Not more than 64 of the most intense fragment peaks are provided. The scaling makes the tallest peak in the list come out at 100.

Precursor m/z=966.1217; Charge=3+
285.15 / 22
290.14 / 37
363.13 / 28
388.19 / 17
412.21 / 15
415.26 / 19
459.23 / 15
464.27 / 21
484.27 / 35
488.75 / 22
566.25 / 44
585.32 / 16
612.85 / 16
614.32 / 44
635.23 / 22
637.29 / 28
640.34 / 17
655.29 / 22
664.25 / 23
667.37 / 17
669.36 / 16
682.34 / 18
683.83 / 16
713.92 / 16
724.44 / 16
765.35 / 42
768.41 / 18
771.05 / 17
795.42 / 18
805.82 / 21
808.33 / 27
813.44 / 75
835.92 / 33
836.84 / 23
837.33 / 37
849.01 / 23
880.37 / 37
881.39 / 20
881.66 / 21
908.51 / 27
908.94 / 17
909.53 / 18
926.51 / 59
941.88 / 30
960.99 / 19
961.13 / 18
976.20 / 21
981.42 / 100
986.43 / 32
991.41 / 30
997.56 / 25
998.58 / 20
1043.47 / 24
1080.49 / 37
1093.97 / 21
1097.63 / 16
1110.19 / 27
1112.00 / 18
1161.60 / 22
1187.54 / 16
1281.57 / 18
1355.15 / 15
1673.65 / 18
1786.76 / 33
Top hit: LQELESLIANLGTGDDM(ox)VTDQAFEDR
Certainty: 99%
Other contenders: n/a
Mods: oxidation on M17
Elemental formula: C121H194N32O48S
Calculated monoisotopic mass: 2895.3444 Da
Cleavages seen: 13 of 25
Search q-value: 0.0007
Organism: Mus musculus
Residues whose order the peaks leave open: L1-L4, E5-L7, N10-L11, T13-M17, F23-E24, D25-R26
Matched peaks: y2 (290.14), y4 (566.25), y5 (637.29), y6 (765.35), y7 (880.37), y8 (981.42), y9 (1080.49), y14(2+) (808.33), y15(2+) (836.84), b4 (484.27), b7 (813.44), b8 (926.51), b9 (997.56), y17-NH3(2+) (941.88), b6-H2O (682.34), b7-H2O (795.42), b8-H2O (908.51), internal NLG (285.15)

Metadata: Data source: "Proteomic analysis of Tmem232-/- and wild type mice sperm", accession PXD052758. Organism of origin: Mus musculus. Experimental condition: material: sperm from caudal epididymis; time: 8 weeks old; multiplexed genotypes: Tmem232 knockout and wild type. The protein sample was treated with trypsin for digestion. Acquisition instrument: timsTOF Pro. Where isotope peaks gave a fragment's charge, it was converted to its singly charged m/z.